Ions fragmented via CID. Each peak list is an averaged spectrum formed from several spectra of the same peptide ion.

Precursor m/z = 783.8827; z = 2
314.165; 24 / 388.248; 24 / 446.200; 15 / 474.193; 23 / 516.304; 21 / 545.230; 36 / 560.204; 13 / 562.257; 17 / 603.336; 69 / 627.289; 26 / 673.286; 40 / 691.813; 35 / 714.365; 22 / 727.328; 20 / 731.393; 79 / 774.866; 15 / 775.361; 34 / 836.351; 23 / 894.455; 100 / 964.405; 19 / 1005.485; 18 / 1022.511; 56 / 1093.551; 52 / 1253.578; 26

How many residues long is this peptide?
13 residues.

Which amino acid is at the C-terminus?
The residue is lysine (K).

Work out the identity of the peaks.
b3 at 314.165, y3 at 388.248, a4 at 446.200, b4 at 474.193, y4 at 516.304, b5 at 545.230, y5 at 603.336, y10^2+ at 627.289, b6 at 673.286, y11^2+ at 691.813, y6-NH3 at 714.365, y12^2+ at 727.328, y6 at 731.393, parent-H2O^2+ at 774.866, parent-NH3^2+ at 775.361, b7 at 836.351, y7 at 894.455, b8 at 964.405, y8-NH3 at 1005.485, y8 at 1022.511, y9 at 1093.551, y10 at 1253.578

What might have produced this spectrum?
* LAEC(+57.02)AQYQSQLQK (confident)

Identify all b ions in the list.
b3, b4, b5, b6, b7 and b8.

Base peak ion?
That peak, m/z 894.455, is y7: the last 7 residues (YQSQLQK), charge 1+.

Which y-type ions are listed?
y3, y4, y5, y6, y7, y8, y9, y10, y11 and y12.

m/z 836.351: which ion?
m/z 836.351 is due to b7, that is, the first 7 residues (LAECAQY), charge 1+.